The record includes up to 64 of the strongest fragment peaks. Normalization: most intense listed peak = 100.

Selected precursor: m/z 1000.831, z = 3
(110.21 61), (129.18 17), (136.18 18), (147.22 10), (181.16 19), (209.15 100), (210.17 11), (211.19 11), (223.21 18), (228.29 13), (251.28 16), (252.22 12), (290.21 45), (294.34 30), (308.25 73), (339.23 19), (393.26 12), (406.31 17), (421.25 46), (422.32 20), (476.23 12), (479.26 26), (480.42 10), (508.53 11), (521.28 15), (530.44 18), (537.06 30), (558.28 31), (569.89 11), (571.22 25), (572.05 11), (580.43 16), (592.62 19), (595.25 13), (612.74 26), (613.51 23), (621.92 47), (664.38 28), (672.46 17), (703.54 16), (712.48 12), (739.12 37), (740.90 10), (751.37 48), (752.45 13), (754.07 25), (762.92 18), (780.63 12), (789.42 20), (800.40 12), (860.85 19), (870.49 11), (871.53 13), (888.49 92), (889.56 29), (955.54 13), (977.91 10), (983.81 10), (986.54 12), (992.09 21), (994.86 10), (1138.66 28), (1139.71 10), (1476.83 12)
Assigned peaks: 110.21 -> immonium H | 129.18 -> y1-H2O | 136.18 -> immonium Y | 147.22 -> y1 | 181.16 -> a2 | 209.15 -> b2 | 211.19 -> b4^2 | 290.21 -> b3-H2O | 294.34 -> y2 | 308.25 -> b3 | 393.26 -> a4 | 421.25 -> b4 | 422.32 -> y3 | 479.26 -> y4 | 480.42 -> y4 isotope | 508.53 -> b9^2 | 537.06 -> b10^2 | 558.28 -> b5 | 569.89 -> y10^2 | 580.43 -> b11^2 | 621.92 -> b17^3 | 664.38 -> y6 | 672.46 -> b6 | 703.54 -> b13-H2O^2 | 712.48 -> b13^2 | 739.12 -> y13^2 | 751.37 -> y7 | 752.45 -> y7 isotope | 754.07 -> b14-H2O^2 | 762.92 -> b14^2 | 780.63 -> y14-H2O^2 | 789.42 -> y14^2 | 800.40 -> b7 | 860.85 -> y23^3 or b24^3 | 870.49 -> y8-H2O | 888.49 -> y8 | 889.56 -> y8 isotope | 994.86 -> parent-H2O^3 | 1138.66 -> y10 | 1139.71 -> y10 isotope | 1476.83 -> y13
Peptide: HAVIHNQTNGSTYTPLQHIHSGQGQFK, high
Modified residues: none
Share of listed intensity explained: 76%
Bonds covered: 19 of 26
Precursor neutral mass: 2999.471 Da
Order taken from the database: H1-A2, T8-N9, T12-Y13, P15-Q17, H18-I19, G22-Q23

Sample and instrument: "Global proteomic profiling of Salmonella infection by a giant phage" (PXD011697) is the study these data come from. Recorded for this sample: organism: Salmonella enterica serovar Typhimurium; material: cells; medium: M9CA medium with glucose. enzyme=trypsin. Instrument | Orbitrap Fusion Lumos. Low-resolution MS/MS; allow 0.5 m/z on fragment masses.